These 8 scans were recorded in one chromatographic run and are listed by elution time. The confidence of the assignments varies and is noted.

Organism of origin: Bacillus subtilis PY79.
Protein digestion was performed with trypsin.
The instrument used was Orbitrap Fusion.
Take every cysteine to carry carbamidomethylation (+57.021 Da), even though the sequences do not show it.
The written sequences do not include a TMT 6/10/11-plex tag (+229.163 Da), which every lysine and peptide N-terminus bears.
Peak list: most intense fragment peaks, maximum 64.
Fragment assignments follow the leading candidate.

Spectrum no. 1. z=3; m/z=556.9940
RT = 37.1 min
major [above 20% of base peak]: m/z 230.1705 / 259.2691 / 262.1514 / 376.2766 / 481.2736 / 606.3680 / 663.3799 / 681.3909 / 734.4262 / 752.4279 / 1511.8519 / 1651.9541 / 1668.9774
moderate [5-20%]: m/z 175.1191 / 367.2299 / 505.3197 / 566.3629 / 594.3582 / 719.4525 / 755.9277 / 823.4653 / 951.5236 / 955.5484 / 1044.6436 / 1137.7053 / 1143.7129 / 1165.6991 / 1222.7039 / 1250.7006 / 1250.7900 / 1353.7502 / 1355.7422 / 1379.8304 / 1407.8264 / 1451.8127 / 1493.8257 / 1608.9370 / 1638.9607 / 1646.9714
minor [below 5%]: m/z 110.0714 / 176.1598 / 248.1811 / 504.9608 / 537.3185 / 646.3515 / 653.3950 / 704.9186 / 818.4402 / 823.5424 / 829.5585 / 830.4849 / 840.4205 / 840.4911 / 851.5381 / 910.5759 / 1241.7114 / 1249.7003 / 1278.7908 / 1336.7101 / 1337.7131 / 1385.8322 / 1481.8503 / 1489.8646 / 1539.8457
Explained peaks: y(1)+ +R 175.1191, y(2)+ +S 262.1514, y(8)+ 818.4402, b(3)+ +KLE[+21.9819] 851.5381, b(7)+ 1165.6991, b(8)+ +I 1278.7908, b(9)+ +E 1407.8264, a(3)+ 823.5424, a(7)+ 1137.7053, a(8)+ 1250.7900, a(9)+ 1379.8304, prec+ 1668.9774, tag ion 230.1705
Top candidate: KLESAGVIESR with a sodium ion in place of a proton (+21.982 Da); the site is not settled
Posterior probability: 35%
Could also be: n/a

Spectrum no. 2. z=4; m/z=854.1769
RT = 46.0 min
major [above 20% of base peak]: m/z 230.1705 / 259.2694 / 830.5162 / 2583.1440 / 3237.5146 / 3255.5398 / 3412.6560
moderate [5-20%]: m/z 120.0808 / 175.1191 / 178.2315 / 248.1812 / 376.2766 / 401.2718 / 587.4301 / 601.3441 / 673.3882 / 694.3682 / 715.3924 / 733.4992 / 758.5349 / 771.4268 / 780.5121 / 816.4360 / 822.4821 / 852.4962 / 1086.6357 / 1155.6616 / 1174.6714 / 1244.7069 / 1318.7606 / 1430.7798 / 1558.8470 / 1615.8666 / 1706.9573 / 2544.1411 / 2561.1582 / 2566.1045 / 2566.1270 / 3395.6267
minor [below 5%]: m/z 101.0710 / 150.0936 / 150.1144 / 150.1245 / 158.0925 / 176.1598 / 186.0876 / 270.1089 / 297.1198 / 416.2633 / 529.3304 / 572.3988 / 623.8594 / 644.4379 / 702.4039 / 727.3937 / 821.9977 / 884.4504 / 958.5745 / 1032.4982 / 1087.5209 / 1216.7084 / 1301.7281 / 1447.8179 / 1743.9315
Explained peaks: y(1)+ +R 175.1191, b(1)+ +K 587.4301, b(3)+ +QN[+0.9840] 830.5162, b(4)+ +Q 958.5745, b(5)+ +Q 1086.6357, b(7)+ +SA 1244.7069, y(1)-NH3+ 158.0925, b(6)-H2O+ 1155.6616, a(7)+ 1216.7084, immonium Q 101.0710, immonium F 120.0808, tag ion 230.1705
Top candidate: KQN[+0.9840]QQSASGQGQFGTEFASETNVQQVR
Posterior probability: 55%
Could also be: KQ[+0.9840]NQQSASGQGQFGTEFASETNVQQVR (5%)

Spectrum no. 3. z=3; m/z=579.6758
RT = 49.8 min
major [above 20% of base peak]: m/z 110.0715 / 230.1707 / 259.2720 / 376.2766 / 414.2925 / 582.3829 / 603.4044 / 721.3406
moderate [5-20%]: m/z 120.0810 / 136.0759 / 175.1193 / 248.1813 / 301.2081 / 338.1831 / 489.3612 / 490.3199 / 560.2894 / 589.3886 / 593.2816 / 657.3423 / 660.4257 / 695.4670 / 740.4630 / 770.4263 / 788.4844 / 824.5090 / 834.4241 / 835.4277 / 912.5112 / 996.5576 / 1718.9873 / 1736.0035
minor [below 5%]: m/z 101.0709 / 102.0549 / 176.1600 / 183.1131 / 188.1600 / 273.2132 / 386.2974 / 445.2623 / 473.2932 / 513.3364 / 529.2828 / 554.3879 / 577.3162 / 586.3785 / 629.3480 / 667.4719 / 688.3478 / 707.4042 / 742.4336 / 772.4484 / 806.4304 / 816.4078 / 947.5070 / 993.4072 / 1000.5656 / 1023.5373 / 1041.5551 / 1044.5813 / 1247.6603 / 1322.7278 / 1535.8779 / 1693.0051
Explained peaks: y(1)+ +K 376.2766, y(2)+ +L 489.3612, y(3)+ +N 603.4044, y(4)+ +H 740.4630, y(6)+ +GD 912.5112, y(7)+ +E 1041.5551, y(10)+ +PAI 1322.7278, b(1)+ +A 301.2081, b(2)+ +L 414.2925, b(4)+ +PA 582.3829, b(5)+ +I 695.4670, b(6)+ +E 824.5090, b(8)+ +GD 996.5576, b(10)+ +HN 1247.6603, y(3)-NH3+ 586.3785, y(7)-H2O+ 1023.5373, a(1)+ 273.2132, a(2)+ 386.2974, a(4)+ 554.3879, a(5)+ 667.4719, prec+ 1736.0035, immonium E 102.0549, immonium H 110.0715, tag ion 230.1707
Top candidate: ALPAIEGDHNLK selected as M+1
Posterior probability: 99%
Could also be: n/a
Bond coverage: 9 of 11
Organism: Bacillus subtilis

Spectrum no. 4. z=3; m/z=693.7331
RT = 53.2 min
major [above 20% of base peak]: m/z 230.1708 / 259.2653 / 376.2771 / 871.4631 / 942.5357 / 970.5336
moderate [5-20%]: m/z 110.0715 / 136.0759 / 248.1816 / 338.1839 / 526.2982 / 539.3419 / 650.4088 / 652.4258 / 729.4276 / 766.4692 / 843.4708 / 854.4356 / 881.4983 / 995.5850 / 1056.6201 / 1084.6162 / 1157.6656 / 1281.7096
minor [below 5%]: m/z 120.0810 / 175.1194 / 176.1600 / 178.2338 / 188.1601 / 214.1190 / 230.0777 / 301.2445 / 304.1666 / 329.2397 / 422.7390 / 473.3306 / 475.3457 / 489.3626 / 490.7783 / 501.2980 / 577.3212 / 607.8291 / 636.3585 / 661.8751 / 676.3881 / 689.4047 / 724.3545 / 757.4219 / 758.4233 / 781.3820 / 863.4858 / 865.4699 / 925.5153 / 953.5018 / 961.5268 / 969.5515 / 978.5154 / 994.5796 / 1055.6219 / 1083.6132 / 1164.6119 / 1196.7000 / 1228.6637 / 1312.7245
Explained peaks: y(1)+ +K 376.2771, y(2)+ +Y 539.3419, y(3)+ +L 652.4258, y(4)+ +N 766.4692, y(5)+ +N[+0.9840] 881.4983, y(6)+ +L 994.5796, b(2)+ +RD 501.2980, b(5)+ +ANA 757.4219, b(6)+ +N 871.4631, b(7)+ +V 970.5336, b(8)+ +I 1083.6132, b(9)+ +L 1196.7000, b(6)-NH3+ 854.4356, b(7)-NH3+ 953.5018, a(5)+ 729.4276, a(6)+ 843.4708, a(7)+ 942.5357, a(8)+ 1055.6219, immonium Y 136.0759, tag ion 230.1708, b(5)+ M+1 758.4233, y(6)+ M+1 995.5850, a(8)+ M+1 1056.6201, b(8)+ M+1 1084.6162
Top candidate: RDANANVILN[+0.9840]NLYK selected as M+2
Posterior probability: 90%
Could also be: n/a
Bond coverage: 10 of 13
Organism: Bacillus subtilis

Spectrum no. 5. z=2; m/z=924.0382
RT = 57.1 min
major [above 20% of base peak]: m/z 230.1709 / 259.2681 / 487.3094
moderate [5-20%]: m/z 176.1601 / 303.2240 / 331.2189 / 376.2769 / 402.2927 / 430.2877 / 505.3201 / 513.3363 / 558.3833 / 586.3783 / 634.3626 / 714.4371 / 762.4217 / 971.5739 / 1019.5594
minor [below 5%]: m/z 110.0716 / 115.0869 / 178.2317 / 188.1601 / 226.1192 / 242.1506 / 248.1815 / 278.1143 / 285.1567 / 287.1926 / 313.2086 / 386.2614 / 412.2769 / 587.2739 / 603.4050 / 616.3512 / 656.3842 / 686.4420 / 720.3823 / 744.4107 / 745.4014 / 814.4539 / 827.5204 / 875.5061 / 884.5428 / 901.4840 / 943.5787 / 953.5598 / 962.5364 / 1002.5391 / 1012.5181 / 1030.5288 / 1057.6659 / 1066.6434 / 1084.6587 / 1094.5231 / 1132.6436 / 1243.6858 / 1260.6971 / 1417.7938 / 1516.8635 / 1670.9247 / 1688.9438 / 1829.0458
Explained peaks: y(1)+ +K 376.2769, y(2)+ +E 505.3201, y(3)+ +E 634.3626, y(4)+ +Q 762.4217, y(5)+ +I 875.5061, y(6)+ +S 962.5364, y(7)+ +G 1019.5594, y(8)+ +L 1132.6436, y(9)+ +Q 1260.6971, b(1)+ +T 331.2189, b(2)+ +V 430.2877, b(3)+ +G 487.3094, b(4)+ +V 586.3783, b(5)+ +Q 714.4371, b(6)+ +L 827.5204, b(7)+ +G 884.5428, b(8)+ +S 971.5739, b(9)+ +I 1084.6587, y(3)-H2O+ 616.3512, y(4)-H2O+ 744.4107, y(4)-NH3+ 745.4014, y(7)-NH3+ 1002.5391, y(9)-NH3+ 1243.6858, b(2)-H2O+ 412.2769, b(8)-H2O+ 953.5598, b(9)-H2O+ 1066.6434, a(1)+ 303.2240, a(2)+ 402.2927, a(4)+ 558.3833, a(5)+ 686.4420, a(8)+ 943.5787, internal QL 242.1506, internal GVQ 285.1567, tag ion 230.1709
Top candidate: TVGVQLGSIQEEK selected as M+1
Posterior probability: 99%
Could also be: n/a
Bond coverage: 12 of 12
Organism: Bacillus subtilis

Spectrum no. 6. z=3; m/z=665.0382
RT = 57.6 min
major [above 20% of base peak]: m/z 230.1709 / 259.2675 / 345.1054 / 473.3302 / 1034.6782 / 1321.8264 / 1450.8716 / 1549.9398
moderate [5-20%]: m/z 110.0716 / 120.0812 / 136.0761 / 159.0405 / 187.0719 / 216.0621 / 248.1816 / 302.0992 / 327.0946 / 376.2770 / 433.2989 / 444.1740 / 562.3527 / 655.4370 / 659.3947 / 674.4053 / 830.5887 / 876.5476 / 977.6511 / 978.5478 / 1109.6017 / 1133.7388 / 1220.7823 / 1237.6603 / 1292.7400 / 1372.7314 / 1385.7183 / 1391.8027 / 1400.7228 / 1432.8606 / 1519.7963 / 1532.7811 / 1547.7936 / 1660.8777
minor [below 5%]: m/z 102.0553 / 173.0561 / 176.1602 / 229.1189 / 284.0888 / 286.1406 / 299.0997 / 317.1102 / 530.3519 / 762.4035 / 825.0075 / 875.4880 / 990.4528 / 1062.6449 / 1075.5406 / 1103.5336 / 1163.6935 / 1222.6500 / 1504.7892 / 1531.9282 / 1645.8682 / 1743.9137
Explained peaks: y(1)+ +K 376.2770, y(2)+ +P 473.3302, y(3)+ +G 530.3519, y(10)++ 659.3947, b(6)+ 990.4528, b(7)+ +I 1103.5336, b(11)+ 1519.7963, a(7)+ 1075.5406, immonium E 102.0553, immonium F 120.0812, tag ion 230.1709
Top candidate: RCEEEGIVFIGPK selected as M+1
Posterior probability: 55%
Could also be: n/a

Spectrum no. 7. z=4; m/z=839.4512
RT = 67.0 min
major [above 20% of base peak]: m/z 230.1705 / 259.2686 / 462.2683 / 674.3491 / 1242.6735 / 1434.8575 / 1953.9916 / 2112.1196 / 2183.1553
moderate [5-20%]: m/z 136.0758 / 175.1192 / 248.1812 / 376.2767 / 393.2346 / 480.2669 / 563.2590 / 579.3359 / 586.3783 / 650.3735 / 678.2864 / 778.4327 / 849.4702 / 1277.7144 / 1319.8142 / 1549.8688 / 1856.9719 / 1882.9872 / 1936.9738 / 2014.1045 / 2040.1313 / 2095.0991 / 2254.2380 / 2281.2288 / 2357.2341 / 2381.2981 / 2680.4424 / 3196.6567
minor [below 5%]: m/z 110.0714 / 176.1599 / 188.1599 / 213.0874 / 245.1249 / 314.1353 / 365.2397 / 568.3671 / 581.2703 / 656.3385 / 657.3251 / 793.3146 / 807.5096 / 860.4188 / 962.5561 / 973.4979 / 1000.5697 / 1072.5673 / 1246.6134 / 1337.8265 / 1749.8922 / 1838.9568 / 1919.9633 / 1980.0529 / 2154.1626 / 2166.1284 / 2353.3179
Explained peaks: y(1)+ +R 175.1192, y(4)+ +TVS 462.2683, y(6)+ +PD 674.3491, y(8)+ +AD 860.4188, y(9)+ +I 973.4979, y(10)+ +V 1072.5673, y(12)+ +AV 1242.6735, b(1)+ +Y 393.2346, b(2)+ +S 480.2669, b(3)+ +V 579.3359, b(4)+ +A 650.3735, b(5)+ +Q 778.4327, b(6)+ +A 849.4702, b(7)+ +L 962.5561, b(8)+ +K 1319.8142, b(10)+ +N[+0.9840]D 1549.8688, b(17)+ 2281.2288, y(2)-NH3+ 245.1249, y(6)-H2O+ 656.3385, y(6)-NH3+ 657.3251, b(14)-NH3+ 1980.0529, a(1)+ 365.2397, internal PDT 314.1353, internal LKN[+0.9840] 586.3783, immonium Y 136.0758, tag ion 230.1705
Top candidate: YSVAQALKN[+0.9840]DRYGANAVVIADPDTVSR selected as M+2
Posterior probability: 70%
Could also be: YSVAQALKNDRYGAN[+0.9840]AVVIADPDTVSR selected as M+2 (15%)
Organism: Bacillus subtilis

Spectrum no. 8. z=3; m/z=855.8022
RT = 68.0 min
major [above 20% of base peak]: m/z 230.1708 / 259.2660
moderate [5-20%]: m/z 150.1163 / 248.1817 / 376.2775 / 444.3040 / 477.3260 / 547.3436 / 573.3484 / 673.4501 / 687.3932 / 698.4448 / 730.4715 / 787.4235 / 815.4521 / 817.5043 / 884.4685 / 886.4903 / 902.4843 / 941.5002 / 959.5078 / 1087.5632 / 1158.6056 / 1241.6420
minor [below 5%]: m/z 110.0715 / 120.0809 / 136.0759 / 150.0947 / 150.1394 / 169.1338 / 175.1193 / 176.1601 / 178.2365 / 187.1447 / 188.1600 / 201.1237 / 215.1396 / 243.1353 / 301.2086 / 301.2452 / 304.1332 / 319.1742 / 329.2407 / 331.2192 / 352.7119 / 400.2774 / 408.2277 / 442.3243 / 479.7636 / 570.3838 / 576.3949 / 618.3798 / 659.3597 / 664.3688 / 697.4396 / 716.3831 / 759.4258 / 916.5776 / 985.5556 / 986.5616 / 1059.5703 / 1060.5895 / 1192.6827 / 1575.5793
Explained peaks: y(1)+ +K 376.2775, y(2)+ +T 477.3260, y(3)+ +V 576.3949, y(4)+ +P 673.4501, y(5)+ +G 730.4715, y(6)+ +S 817.5043, y(7)+ +V 916.5776, y(9)+ +EF 1192.6827, b(1)+ +T 331.2192, b(2)+ +I 444.3040, b(3)+ +E 573.3484, b(4)+ +N 687.3932, b(5)+ +Q 815.4521, b(6)+ +S 902.4843, b(7)+ +G 959.5078, b(8)+ +Q 1087.5632, b(9)+ +A 1158.6056, b(6)-H2O+ 884.4685, b(7)-H2O+ 941.5002, b(10)-H2O+ 1241.6420, a(8)+ 1059.5703, internal TI-CO 187.1447, internal VT 201.1237, internal TI 215.1396, internal IE 243.1353, immonium F 120.0809, tag ion 230.1708
Top candidate: TIENQSGQATIEFVSGPVTK selected as M+1
Posterior probability: 99%
Could also be: n/a
Bond coverage: 17 of 19
Organism: Bacillus subtilis